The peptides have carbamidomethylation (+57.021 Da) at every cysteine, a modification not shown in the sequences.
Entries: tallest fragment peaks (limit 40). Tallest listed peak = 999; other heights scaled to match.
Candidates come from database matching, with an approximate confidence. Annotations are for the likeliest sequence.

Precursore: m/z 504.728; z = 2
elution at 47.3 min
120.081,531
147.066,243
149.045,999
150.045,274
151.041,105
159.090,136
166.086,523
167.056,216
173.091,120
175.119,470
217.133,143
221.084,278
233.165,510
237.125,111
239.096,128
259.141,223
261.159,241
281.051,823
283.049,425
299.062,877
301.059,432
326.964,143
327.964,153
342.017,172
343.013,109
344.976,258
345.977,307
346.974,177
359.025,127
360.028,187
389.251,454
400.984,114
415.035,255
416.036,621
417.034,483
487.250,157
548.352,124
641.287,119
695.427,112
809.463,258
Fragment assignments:
166.086 y1
237.125 y2
641.287 b5
120.081 imm F
Assignment: KSDYFMAF (0.55)
Observed mass: 1007.441 Da

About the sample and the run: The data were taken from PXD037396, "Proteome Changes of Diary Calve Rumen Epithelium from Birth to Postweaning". The material is from Bos taurus. Conditions of this sample: strain: Holstein; material: rumen epithelium. The protease here was trypsin. Fragmentation was carried out by HCD, with Q Exactive HF as the instrument.